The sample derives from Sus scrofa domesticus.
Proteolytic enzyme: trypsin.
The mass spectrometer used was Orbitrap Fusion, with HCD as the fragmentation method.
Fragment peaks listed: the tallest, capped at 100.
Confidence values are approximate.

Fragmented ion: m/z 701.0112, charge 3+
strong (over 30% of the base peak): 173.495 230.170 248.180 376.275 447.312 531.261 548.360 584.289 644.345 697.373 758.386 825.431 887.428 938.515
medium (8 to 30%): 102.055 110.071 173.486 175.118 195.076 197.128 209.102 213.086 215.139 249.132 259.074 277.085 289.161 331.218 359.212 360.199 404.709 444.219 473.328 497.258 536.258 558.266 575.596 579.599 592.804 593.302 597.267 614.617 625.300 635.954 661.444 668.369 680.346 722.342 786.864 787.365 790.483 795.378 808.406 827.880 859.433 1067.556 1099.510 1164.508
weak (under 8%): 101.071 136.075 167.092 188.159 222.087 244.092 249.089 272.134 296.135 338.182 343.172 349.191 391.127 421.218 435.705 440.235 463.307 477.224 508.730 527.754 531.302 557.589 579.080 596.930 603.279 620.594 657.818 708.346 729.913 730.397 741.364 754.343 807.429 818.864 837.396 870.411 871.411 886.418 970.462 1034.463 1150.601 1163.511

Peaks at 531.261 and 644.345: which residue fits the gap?
Spacing 113.084 -> leucine or isoleucine (L/I), residue mass 113.084.

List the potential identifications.
1. (tmt)-EGDLNEM(ox)EIQLSHANR: confident, 99%

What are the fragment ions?
531.261	b3
758.386	b5
825.431	y7
584.289	y5
230.170	cleaved tag
697.373	y6
887.428	b6
644.345	b4
938.515	y8
808.406	y7-NH3
110.071	H immonium
497.258	y4
102.055	E immonium
360.199	y3
175.118	y1
859.433	a6
277.085	int. EM(ox)
1099.510	b8-CH4SO
1067.556	y9
359.212	b1
404.709	y7-NH3(2+)
289.161	y2
249.132	y4(2+)
259.074	int. EM(ox)-H2O
331.218	a1
1164.508	b8 M+1
680.346	y6-NH3
209.102	int. HA
1034.463	b7
349.191	y6(2+)
871.411	b13(2+)
870.411	b6-NH3
1163.511	b8
970.462	b7-CH4SO
391.127	int. NEM(ox)
101.071	Q immonium
730.397	a5
1150.601	y10-CH4SO
343.172	y3-NH3
249.089	int. EM(ox)-CO
338.182	int. LSH
741.364	b5-NH3
272.134	y2-NH3
244.092	int. NE
296.135	int. SHA

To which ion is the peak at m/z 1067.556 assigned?
What appears at m/z 1067.556 is y9, namely the last 9 residues (EIQLSHANR), charge 1+.

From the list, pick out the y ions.
y1, y2, y3, y4, y5, y6, y7, y8 and y9.